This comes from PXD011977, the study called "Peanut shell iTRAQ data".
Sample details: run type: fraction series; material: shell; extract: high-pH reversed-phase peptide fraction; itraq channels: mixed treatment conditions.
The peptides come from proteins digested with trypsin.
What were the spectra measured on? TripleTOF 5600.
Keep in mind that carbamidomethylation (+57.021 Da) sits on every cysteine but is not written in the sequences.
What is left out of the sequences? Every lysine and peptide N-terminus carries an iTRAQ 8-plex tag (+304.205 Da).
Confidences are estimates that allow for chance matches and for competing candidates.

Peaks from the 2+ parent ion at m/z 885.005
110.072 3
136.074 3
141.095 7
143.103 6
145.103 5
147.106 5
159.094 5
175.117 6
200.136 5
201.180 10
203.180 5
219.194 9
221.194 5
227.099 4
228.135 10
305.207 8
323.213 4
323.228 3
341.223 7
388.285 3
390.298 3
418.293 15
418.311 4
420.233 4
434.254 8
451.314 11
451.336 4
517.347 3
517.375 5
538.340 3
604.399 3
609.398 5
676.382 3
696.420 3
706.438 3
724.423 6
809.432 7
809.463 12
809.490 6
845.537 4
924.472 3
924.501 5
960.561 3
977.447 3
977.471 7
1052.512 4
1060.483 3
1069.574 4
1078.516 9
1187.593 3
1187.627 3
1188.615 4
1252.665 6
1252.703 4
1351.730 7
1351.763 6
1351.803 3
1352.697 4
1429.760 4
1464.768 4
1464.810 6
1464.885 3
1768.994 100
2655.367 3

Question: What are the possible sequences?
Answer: IVSIQN(+0.98)SYSLLAR (prob. 99%)

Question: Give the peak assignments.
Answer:
175.117 → y1+
809.463 → y7+
924.472 → y8+
1252.665 → y11+
1351.730 → y12+
418.293 → b1+
517.375 → b2+
604.399 → b3+
845.537 → b5+
960.561 → b6+
390.298 → a1+
136.074 → Imm-Y